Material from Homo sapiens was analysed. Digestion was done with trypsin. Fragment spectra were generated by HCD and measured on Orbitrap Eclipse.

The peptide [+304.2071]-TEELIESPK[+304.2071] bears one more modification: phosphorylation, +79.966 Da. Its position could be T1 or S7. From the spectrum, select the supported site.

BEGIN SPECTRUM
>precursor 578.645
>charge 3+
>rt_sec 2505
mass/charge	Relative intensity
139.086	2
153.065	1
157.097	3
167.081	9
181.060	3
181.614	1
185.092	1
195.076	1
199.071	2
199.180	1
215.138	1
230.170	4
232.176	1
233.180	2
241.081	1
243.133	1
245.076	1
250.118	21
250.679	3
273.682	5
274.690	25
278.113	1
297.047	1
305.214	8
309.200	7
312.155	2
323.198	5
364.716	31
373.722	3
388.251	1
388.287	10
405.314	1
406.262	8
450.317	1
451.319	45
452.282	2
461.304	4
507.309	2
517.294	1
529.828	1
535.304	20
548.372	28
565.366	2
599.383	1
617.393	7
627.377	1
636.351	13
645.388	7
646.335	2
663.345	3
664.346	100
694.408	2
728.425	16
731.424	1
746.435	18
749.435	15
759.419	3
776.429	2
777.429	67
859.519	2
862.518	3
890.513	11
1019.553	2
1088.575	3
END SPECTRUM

The answer is S7, corresponding to [+304.2071]-TEELIES[+79.9663]PK[+304.2071]. What is seen for b2 at 535.304, b3 at 664.346 and b4 at 777.429 fits S7 and does not fit T1.

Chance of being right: 99%
Peak assignments: int(EL-CO) = 215.138 | int(EL) = 243.133 | y2^2 = 274.690 | int(ES[+79.9663]) = 297.047 | whole tag = 305.214 | y3-H3PO4^2 = 309.200 | y4-H3PO4^2 = 373.722 | b1 = 406.262 | y1 = 451.319 | a2 = 507.309 | b2-H2O = 517.294 | b2 = 535.304 | y2 = 548.372 | y3-H3PO4 = 617.393 | a3 = 636.351 | b3-H2O = 646.335 | b3 = 664.346 | y4-H3PO4 = 746.435 | a4 = 749.435 | b4-H2O = 759.419 | b4 = 777.429 | y5-H3PO4 = 859.519 | a5 = 862.518 | b5 = 890.513 | b6 = 1019.553 | b7-H3PO4 = 1088.575